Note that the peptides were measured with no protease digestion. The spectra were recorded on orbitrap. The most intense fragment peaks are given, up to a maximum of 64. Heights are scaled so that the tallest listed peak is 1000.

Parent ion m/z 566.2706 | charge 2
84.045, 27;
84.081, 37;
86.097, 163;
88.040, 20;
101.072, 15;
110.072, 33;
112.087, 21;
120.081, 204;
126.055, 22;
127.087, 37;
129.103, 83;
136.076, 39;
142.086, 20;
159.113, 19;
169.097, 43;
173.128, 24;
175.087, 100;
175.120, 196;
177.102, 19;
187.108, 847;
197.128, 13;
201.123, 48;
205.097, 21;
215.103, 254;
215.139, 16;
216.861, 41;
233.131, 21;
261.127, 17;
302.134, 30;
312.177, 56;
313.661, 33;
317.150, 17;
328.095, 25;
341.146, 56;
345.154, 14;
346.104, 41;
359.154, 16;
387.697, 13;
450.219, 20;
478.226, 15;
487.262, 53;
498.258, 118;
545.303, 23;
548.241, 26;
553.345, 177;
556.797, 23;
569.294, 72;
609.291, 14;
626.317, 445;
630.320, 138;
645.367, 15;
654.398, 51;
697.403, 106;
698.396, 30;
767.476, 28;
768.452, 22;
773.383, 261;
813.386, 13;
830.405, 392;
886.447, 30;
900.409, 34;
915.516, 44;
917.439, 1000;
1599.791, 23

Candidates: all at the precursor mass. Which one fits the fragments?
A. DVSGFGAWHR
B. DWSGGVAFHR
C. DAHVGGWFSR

A
Matched fragment ions of the b and y series: 12 for A, 2 for B and 1 for C.

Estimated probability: 99%
Assignments: 88.040 (a1+), 110.072 (immonium H), 112.087 (immonium R-NH3), 120.081 (immonium F), 175.120 (y1+), 177.102 (int GF-CO), 187.108 (a2+), 205.097 (int GF), 215.103 (b2+), 302.134 (b3+), 312.177 (y2+), 313.661 (y5++), 341.146 (b4-H2O+), 359.154 (b4+), 450.219 (y8-H2O++), 498.258 (y3+), 569.294 (y4+), 609.291 (y5-NH3+), 626.317 (y5+), 773.383 (y6+), 813.386 (y7-NH3+), 830.405 (y7+), 900.409 (y8-NH3+), 917.439 (y8+)